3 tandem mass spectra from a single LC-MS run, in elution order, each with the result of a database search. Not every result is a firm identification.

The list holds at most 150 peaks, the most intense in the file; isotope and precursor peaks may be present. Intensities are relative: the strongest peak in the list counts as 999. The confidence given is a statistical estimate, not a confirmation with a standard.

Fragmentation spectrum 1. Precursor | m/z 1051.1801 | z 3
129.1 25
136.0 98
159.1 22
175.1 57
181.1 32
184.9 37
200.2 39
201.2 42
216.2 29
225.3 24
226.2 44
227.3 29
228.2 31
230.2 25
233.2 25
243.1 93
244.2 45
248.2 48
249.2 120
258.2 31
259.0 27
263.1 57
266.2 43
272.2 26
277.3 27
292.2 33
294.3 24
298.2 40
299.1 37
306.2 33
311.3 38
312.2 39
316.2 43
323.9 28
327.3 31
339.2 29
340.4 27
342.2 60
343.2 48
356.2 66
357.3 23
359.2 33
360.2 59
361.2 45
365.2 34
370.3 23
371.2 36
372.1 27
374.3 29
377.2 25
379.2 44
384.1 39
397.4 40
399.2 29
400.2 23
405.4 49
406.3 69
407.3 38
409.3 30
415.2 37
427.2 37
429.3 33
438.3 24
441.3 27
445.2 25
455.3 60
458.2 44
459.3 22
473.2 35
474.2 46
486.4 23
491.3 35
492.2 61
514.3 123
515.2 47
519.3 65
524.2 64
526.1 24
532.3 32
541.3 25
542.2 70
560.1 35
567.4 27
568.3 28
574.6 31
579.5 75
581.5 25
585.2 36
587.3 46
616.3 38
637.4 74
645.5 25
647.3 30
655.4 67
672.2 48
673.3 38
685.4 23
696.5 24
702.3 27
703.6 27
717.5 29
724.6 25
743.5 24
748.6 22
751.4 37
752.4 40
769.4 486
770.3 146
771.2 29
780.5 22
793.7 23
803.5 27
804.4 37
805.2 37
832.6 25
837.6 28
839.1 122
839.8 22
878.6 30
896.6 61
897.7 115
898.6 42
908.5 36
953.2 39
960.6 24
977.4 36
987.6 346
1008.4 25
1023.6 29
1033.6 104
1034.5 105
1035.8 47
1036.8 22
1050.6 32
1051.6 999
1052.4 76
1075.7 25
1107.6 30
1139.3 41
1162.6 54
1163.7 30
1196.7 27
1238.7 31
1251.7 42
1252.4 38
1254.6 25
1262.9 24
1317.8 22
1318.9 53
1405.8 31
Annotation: 175.1 -> y1 | 514.3 -> y5 | 585.2 -> y6 | 672.2 -> y7 | 769.4 -> y8 | 1034.5 -> y10 | 1162.6 -> y11 | 803.5 -> y16²⁺ | 839.1 -> y17²⁺ | 896.6 -> y18²⁺ | 1139.3 -> y23²⁺ | 1196.7 -> y24²⁺ | 519.3 -> b4 | 399.2 -> y4-H2O | 568.3 -> y6-NH3 | 655.4 -> y7-NH3 | 751.4 -> y8-H2O | 752.4 -> y8-NH3 | 1251.7 -> y25-H2O²⁺ | 249.2 -> a2 | 377.2 -> a3 | 136.0 -> immonium Y | 515.2 -> y5 M+1 | 770.3 -> y8 M+1 | 1163.7 -> y11 M+1
Peptide: IYQNIQDGSLDLN(+0.98)AAESGVQHKPSAPQGGR [high]
PTMs: deamidation on N13
Theoretical neutral mass: 3150.5330 Da
Matched intensity: 25%
From protein: Ras-related protein Rab-14 (RAB14, P61106)

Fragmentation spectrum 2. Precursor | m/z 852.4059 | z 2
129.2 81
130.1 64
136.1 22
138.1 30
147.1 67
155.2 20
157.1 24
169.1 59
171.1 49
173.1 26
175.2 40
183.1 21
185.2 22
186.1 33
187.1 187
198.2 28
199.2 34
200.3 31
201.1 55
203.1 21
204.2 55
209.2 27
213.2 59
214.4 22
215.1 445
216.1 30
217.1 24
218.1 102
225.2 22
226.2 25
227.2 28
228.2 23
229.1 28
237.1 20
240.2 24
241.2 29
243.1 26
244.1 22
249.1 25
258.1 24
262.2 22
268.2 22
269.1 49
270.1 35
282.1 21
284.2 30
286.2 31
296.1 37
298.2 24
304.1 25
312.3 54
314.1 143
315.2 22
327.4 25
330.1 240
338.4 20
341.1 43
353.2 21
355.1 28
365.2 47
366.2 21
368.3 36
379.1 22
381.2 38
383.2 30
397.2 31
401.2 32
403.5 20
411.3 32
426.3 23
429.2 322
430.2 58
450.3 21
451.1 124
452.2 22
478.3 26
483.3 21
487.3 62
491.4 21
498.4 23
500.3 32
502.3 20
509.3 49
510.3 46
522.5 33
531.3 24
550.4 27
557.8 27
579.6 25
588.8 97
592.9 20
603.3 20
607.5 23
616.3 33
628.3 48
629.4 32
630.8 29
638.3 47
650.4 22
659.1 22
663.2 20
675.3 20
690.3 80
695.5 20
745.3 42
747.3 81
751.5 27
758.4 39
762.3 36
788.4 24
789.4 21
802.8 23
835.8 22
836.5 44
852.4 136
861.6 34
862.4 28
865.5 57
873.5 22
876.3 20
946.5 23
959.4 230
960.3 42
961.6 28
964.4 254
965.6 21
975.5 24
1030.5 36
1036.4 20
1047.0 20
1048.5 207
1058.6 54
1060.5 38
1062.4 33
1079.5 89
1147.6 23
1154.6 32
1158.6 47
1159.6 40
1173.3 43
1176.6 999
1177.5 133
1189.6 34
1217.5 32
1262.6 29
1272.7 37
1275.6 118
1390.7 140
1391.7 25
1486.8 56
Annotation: no ion series assigned
Peptide: unassigned

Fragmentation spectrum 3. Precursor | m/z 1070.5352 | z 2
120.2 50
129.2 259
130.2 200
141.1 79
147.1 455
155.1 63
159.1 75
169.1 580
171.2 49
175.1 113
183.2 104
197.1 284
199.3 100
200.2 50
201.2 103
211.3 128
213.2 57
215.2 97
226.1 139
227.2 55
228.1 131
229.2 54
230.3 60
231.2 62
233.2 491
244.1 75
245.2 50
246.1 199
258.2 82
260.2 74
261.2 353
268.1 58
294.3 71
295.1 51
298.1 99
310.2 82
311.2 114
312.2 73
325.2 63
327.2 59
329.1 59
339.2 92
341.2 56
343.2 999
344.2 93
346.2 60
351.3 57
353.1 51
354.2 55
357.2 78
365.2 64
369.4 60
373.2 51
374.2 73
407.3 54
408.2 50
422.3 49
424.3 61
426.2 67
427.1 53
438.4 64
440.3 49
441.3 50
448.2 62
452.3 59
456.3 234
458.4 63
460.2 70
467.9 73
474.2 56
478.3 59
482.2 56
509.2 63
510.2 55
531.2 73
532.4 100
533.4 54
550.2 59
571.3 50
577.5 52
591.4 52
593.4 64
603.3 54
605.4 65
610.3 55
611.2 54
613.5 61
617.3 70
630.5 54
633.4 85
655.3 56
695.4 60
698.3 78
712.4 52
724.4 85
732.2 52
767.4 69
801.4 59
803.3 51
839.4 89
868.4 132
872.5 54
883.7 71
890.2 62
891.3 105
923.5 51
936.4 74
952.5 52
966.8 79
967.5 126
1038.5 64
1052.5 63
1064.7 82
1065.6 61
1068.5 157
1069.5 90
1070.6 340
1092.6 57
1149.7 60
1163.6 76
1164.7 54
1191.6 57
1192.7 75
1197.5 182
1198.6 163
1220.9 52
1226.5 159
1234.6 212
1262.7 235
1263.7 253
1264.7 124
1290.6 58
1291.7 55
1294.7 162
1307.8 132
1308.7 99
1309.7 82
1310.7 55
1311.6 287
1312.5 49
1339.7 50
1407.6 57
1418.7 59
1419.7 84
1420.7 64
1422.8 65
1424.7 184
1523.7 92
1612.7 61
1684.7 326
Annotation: 147.1 -> y1 | 246.1 -> y2 | 343.2 -> y3 | 456.3 -> y4 | 571.3 -> y5 | 801.4 -> y7 | 1294.7 -> y11 | 1523.7 -> y13 | 261.2 -> b2 | 374.2 -> b3 | 617.3 -> b5 | 1226.5 -> b10 | 1339.7 -> b11 | 1684.7 -> b14 | 129.2 -> y1-H2O | 228.1 -> y2-H2O | 325.2 -> y3-H2O | 438.4 -> y4-H2O | 233.2 -> a2 | 346.2 -> a3 | 120.2 -> immonium F
Peptide: LFLNETQTQEITEDIPVK, carrying a sodium ion in place of a proton (+21.982 Da) at an undetermined site [high]
From protein: Isoleucine--tRNA ligase, cytoplasmic (IARS1, P41252)

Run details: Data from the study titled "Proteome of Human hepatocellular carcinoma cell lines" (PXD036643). Material from Homo sapiens was analysed. Cells lysed in T-PER with sonication, FASP trypsin digestion, high-pH reversed-phase tip fractionation into six fractions; nanoLC C18 80-min gradient on Orbitrap Fusion Lumos, DDA with HCD and ion-trap MS2. Digestion protease: trypsin. The fragments were produced by HCD. Expect fragment mass errors of up to 0.5 m/z.